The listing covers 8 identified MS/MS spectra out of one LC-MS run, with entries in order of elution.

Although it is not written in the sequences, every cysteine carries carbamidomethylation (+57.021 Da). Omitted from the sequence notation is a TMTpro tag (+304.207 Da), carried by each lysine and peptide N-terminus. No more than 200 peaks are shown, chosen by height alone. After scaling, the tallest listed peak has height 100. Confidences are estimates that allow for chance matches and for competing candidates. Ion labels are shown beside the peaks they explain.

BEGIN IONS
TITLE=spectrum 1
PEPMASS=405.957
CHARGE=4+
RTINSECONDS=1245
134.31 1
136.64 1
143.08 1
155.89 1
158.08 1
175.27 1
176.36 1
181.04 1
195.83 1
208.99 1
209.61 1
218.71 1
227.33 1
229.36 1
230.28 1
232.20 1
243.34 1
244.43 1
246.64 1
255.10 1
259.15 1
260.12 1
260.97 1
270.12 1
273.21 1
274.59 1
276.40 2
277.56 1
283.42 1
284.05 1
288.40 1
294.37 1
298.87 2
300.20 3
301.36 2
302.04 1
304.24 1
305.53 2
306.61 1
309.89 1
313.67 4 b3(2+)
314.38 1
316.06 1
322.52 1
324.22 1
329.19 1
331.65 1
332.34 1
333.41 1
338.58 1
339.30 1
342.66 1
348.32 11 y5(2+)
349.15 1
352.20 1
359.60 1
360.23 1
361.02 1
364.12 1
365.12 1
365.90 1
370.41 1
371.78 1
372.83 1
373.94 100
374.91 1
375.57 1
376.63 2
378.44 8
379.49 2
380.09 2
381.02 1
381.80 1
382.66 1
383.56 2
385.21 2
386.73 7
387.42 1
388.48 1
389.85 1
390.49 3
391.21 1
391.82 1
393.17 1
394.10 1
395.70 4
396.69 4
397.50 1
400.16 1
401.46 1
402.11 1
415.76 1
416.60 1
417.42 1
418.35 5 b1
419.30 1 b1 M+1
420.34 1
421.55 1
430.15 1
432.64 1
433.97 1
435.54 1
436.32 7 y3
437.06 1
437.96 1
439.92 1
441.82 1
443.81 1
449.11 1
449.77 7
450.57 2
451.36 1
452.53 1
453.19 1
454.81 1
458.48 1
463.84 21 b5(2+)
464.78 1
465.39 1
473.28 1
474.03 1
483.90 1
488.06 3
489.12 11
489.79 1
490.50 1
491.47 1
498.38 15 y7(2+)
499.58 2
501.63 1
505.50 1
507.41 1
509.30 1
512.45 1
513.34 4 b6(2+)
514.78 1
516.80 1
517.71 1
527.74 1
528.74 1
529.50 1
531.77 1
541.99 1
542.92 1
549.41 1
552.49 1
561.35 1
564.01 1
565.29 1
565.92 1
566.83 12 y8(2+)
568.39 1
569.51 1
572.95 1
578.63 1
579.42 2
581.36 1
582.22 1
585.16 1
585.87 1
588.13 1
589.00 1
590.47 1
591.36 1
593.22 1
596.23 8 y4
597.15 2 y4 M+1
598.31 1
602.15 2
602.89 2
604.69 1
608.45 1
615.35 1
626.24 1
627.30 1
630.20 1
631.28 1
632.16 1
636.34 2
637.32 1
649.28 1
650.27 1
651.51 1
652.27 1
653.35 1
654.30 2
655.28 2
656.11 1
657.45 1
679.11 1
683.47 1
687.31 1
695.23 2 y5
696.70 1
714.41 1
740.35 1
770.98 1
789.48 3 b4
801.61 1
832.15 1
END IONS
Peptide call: LAHYHVCCTR
Reliability: firm

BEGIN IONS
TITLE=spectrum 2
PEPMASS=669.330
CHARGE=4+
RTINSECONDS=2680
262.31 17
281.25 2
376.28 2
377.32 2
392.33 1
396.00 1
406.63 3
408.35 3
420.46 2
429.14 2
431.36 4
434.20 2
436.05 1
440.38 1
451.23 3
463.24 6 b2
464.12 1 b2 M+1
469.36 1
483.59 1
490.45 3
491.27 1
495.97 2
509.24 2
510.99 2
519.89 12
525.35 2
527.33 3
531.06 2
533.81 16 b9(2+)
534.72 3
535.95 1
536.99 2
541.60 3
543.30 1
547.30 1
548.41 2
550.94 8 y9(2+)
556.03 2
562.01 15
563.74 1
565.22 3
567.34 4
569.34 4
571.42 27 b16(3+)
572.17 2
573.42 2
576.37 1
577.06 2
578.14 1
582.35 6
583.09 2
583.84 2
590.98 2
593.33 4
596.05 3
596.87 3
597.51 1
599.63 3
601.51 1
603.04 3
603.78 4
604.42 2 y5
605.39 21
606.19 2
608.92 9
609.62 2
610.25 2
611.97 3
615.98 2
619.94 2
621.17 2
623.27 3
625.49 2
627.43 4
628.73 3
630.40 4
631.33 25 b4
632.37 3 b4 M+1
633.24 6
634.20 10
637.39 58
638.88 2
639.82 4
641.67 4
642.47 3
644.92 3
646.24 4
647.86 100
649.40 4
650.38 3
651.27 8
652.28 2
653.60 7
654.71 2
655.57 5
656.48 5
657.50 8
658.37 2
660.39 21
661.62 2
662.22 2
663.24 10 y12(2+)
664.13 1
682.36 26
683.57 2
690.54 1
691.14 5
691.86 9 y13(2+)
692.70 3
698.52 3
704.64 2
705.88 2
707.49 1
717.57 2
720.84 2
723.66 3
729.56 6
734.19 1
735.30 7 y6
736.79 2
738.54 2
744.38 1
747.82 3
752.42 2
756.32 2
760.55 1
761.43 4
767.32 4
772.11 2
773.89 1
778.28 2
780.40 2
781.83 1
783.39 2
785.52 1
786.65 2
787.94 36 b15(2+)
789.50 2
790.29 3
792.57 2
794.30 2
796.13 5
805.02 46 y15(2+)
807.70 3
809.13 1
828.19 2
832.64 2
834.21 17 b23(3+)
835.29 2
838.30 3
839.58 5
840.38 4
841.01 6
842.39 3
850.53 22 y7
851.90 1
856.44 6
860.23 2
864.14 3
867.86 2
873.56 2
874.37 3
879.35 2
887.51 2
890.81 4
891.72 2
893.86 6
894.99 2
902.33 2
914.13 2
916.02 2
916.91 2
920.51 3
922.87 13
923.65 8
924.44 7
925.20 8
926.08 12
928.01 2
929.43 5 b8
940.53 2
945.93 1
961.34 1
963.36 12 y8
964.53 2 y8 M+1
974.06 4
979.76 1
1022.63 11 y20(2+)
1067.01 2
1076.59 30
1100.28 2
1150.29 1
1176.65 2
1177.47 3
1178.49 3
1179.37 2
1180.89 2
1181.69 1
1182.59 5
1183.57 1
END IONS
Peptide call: ASPAPGSGHPEGPGAHLDMNSLDR
Reliability: firm

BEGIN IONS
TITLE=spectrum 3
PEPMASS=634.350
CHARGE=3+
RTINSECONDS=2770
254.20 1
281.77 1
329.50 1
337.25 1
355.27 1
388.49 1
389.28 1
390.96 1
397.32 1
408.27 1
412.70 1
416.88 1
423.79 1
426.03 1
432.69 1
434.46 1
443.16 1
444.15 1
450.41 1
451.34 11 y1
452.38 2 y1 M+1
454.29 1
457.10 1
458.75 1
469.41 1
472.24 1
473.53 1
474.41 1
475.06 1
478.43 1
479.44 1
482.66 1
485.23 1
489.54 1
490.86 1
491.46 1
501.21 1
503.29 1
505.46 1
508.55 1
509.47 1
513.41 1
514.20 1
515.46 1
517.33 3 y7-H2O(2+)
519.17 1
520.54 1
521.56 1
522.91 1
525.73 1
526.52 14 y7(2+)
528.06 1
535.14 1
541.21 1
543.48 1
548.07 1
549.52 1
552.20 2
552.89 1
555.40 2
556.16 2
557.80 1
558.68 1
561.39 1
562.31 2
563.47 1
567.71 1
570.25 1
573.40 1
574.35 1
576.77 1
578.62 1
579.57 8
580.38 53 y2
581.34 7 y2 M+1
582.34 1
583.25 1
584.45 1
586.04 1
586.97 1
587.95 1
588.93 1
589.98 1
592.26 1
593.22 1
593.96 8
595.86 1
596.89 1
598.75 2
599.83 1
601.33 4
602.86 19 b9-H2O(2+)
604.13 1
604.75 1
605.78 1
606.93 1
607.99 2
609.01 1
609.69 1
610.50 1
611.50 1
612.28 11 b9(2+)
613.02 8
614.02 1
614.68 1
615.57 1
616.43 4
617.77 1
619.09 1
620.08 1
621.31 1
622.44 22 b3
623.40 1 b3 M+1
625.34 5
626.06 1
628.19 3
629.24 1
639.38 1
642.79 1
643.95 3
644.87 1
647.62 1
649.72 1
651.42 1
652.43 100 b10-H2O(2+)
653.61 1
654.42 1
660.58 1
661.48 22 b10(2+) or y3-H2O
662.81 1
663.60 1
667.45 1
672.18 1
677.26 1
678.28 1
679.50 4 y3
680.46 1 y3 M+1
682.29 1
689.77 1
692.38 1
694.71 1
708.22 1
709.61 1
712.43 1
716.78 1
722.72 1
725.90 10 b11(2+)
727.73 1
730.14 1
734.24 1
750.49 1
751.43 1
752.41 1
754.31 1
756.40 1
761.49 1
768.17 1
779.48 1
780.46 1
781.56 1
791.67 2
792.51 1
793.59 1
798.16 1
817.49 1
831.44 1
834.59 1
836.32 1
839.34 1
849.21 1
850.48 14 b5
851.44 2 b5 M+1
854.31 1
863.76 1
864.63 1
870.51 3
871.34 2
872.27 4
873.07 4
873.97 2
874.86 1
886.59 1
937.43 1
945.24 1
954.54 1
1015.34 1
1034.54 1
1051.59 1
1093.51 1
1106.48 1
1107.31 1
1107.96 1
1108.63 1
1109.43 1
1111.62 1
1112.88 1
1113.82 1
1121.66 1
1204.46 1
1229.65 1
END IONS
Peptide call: DTTEVPSSTVEK
Reliability: firm

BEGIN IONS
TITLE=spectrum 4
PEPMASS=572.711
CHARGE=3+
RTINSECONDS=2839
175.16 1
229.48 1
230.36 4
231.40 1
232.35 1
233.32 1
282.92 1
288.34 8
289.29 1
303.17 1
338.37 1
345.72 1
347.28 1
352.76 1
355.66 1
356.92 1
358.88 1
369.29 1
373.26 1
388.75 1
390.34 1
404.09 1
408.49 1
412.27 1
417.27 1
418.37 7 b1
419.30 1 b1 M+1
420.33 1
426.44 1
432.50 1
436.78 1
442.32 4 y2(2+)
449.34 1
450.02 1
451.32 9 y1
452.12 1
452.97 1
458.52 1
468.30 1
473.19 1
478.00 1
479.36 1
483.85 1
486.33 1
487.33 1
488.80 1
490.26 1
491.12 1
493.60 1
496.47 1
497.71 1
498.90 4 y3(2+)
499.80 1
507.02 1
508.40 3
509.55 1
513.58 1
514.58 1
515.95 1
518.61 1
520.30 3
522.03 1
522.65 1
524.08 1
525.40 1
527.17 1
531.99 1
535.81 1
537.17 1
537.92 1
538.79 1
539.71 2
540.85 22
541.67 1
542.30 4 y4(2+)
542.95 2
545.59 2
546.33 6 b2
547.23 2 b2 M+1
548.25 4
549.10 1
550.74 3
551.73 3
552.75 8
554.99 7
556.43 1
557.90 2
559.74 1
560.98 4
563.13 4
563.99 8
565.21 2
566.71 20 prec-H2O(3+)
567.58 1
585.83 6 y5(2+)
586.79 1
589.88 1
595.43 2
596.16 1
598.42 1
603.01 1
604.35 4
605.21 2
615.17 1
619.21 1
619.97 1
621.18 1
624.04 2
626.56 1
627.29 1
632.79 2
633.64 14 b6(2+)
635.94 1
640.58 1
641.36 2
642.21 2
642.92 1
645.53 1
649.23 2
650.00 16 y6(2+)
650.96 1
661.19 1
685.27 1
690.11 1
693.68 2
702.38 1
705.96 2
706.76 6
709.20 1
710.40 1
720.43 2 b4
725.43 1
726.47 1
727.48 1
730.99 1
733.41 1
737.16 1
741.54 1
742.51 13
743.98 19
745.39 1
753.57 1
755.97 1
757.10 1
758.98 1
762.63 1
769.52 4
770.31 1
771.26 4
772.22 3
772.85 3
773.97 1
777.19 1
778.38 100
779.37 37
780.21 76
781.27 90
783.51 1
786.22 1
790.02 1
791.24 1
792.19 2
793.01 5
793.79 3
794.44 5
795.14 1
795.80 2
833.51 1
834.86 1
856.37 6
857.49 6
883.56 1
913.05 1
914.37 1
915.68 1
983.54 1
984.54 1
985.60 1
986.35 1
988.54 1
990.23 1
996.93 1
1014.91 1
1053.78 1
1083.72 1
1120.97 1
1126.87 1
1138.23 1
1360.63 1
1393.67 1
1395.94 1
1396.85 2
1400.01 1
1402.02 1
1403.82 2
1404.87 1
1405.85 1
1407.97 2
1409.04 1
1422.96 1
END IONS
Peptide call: LQSSLKK
Reliability: good

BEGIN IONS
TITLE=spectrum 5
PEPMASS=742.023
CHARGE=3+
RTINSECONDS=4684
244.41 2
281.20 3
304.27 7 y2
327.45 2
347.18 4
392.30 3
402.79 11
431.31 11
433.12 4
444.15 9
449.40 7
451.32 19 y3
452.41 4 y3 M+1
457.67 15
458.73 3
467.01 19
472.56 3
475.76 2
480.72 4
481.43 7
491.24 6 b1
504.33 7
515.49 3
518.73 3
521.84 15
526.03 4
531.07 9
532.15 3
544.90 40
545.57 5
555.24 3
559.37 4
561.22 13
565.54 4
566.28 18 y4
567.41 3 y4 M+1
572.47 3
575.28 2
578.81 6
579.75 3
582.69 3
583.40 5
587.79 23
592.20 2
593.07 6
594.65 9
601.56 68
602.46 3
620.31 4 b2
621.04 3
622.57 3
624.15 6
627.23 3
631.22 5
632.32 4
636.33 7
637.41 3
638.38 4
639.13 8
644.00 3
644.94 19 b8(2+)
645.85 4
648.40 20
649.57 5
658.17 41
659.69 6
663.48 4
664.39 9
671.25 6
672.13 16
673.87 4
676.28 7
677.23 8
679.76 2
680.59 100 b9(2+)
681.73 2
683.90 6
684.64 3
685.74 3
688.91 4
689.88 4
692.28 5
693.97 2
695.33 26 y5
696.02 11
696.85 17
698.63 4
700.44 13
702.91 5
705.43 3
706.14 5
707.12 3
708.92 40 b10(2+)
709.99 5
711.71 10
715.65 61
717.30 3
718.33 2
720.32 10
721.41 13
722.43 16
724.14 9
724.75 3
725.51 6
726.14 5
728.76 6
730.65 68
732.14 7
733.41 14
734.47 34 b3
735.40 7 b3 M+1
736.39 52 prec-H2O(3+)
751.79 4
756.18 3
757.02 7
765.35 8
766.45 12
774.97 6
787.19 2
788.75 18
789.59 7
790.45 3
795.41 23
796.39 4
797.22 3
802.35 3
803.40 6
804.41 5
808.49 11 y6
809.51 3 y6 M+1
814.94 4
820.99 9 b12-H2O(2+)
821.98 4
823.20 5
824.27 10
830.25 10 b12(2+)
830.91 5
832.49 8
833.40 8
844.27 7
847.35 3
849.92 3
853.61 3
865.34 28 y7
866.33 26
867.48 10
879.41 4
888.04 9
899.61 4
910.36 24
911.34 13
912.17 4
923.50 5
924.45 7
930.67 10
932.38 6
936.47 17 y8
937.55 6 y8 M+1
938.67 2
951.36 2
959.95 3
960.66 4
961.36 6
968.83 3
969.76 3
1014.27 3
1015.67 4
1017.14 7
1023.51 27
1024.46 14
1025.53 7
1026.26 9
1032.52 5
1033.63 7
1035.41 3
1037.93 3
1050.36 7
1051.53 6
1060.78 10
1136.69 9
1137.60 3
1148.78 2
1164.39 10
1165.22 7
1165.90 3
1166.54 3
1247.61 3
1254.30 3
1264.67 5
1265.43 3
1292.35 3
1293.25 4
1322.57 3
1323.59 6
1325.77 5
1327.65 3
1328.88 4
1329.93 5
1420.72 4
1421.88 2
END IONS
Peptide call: WENPTQNNAGLEDFER
Reliability: good

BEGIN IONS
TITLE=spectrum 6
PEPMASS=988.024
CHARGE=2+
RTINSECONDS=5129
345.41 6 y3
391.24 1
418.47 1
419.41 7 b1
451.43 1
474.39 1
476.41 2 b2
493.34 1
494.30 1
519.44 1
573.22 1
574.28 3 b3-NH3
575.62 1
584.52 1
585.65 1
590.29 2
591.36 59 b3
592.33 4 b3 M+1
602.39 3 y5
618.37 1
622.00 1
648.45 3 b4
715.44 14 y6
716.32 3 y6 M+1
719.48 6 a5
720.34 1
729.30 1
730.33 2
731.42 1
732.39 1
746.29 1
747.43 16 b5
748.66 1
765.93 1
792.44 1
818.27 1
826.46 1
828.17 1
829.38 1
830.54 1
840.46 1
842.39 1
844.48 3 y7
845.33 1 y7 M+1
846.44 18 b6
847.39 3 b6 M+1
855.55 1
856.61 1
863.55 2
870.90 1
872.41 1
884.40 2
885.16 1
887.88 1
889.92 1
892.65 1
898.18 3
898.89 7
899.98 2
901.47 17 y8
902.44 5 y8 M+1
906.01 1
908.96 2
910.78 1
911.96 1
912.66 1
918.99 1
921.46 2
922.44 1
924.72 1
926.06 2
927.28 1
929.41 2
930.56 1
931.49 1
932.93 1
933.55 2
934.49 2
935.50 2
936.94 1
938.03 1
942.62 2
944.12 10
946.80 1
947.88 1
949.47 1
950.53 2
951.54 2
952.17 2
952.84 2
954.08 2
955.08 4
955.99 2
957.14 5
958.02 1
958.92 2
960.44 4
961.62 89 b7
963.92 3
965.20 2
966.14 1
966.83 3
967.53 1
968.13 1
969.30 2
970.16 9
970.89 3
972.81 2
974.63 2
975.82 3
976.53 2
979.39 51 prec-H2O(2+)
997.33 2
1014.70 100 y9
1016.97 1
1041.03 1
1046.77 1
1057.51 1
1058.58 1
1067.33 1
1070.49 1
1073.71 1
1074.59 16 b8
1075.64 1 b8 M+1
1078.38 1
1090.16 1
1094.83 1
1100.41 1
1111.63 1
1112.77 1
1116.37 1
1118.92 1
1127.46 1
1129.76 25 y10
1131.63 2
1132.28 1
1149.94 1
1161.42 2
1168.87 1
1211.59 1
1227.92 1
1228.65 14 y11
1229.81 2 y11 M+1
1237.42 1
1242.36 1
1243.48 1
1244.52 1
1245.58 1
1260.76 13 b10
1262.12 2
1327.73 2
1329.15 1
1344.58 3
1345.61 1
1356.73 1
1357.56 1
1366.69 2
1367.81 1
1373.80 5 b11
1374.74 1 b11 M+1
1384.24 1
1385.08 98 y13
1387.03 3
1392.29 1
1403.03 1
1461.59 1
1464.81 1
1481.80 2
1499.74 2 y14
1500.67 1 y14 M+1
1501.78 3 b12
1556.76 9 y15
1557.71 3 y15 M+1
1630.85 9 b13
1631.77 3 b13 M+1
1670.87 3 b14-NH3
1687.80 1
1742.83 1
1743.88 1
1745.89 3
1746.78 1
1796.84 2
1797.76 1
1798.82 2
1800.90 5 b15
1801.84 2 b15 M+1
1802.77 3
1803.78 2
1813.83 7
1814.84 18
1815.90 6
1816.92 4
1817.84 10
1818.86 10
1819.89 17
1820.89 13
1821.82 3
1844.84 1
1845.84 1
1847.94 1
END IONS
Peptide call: NGDGVVDIGELQEGLR
Reliability: firm

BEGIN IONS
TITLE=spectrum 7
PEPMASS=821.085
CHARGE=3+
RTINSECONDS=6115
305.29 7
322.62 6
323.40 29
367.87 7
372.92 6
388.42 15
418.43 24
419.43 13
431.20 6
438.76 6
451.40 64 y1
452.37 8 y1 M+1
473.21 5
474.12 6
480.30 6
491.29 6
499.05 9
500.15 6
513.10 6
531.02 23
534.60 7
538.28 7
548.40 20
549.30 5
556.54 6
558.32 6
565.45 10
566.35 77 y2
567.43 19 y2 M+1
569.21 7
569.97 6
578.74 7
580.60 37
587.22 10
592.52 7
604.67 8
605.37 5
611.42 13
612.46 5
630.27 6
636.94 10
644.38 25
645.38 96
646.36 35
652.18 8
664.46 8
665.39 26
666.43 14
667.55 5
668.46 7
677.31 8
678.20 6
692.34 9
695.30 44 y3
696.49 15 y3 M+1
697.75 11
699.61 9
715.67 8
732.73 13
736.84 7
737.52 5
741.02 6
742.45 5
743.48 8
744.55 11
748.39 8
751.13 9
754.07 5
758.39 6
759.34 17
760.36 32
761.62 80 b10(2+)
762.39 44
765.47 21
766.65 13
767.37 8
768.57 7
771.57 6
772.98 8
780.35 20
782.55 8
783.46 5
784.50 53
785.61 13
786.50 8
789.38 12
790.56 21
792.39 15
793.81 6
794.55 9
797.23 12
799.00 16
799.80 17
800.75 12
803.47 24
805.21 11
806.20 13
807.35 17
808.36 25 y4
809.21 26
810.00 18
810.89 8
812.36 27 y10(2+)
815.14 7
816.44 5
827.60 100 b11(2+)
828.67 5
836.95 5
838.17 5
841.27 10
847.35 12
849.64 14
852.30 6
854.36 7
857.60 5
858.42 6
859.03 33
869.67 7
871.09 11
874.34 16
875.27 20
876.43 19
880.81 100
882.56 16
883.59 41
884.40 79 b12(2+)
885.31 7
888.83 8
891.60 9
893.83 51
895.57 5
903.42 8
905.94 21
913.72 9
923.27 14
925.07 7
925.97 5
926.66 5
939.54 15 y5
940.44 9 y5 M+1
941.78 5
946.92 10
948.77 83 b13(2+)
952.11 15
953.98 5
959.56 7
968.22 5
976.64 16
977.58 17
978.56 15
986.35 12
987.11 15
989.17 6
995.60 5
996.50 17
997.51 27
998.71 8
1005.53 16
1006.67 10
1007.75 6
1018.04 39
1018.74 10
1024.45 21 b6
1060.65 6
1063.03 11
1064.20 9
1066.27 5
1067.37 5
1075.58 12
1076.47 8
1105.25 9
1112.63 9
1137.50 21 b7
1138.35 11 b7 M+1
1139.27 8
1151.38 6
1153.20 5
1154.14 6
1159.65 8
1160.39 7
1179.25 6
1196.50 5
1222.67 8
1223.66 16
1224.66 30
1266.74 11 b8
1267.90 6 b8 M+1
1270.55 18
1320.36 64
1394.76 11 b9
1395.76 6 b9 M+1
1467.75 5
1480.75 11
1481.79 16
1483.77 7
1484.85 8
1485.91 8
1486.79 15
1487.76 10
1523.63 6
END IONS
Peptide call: TSEESWIEQQMLEDK
Reliability: good

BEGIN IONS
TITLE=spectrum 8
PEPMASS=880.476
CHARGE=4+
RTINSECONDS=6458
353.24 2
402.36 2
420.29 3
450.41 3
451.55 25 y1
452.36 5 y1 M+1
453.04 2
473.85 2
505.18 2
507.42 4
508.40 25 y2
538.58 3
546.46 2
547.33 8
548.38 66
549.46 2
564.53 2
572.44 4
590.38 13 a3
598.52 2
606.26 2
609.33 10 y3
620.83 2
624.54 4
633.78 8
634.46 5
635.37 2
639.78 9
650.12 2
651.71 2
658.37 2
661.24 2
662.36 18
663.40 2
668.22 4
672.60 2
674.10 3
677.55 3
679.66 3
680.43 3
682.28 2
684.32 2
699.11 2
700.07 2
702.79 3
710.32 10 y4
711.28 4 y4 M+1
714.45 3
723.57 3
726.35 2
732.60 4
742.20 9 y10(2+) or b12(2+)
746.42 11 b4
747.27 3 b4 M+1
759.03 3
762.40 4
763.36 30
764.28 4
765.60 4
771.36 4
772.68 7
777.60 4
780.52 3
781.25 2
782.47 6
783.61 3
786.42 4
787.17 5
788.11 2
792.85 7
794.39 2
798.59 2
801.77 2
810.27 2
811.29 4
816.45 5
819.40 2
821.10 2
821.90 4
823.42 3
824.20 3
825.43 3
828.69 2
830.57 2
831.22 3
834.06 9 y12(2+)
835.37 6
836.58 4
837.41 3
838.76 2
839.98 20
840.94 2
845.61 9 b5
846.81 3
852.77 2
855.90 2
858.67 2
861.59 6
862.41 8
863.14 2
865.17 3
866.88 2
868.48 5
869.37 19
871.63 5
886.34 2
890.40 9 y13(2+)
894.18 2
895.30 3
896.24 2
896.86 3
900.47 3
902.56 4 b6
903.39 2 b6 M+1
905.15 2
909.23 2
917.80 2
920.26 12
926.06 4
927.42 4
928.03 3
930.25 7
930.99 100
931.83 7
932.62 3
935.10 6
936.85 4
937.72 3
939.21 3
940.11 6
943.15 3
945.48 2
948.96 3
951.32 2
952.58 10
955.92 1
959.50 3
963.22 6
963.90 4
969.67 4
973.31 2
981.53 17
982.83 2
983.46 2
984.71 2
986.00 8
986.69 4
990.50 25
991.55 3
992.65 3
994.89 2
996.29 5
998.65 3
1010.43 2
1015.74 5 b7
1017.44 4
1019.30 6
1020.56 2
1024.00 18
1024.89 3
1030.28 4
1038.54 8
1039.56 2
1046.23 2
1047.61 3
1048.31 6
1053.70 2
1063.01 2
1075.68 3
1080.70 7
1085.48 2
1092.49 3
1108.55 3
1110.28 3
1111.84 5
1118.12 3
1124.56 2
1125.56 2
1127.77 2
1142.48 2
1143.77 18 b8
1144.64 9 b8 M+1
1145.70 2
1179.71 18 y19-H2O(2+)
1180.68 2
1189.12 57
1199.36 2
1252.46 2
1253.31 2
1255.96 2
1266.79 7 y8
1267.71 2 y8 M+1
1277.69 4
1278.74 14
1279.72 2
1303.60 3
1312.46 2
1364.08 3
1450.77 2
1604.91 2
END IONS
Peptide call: AEIQVGLQPGQGEQLLASEPSWWTTGK
Reliability: firm

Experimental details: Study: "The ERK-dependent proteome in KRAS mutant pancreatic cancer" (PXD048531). In terms of species, the sample is from Homo sapiens. Urea lysis, reduction/alkylation, LysC/trypsin digestion, TMTpro 16-plex labelling, high-pH RP fractionation (24 proteome fractions; Fe-NTA then TiO2 phosphoenrichment), nanoLC C18 120 min on Orbitrap Fusion Lumos, SPS-MS3 for proteome, HCD MS2 for phosphoproteome. Conditions of this sample: material: cultured cells; health: pancreatic ductal adenocarcinoma (KRAS mutant); extract: total peptides (global proteome); multiplexed conditions: SCH772984 1 uM vs vehicle (DMSO), 1 h and 24 h; fraction: 8. Proteolysis was carried out with trypsin. Instrument: Orbitrap Fusion Lumos, CID. Fragment m/z values are accurate only to about 0.5.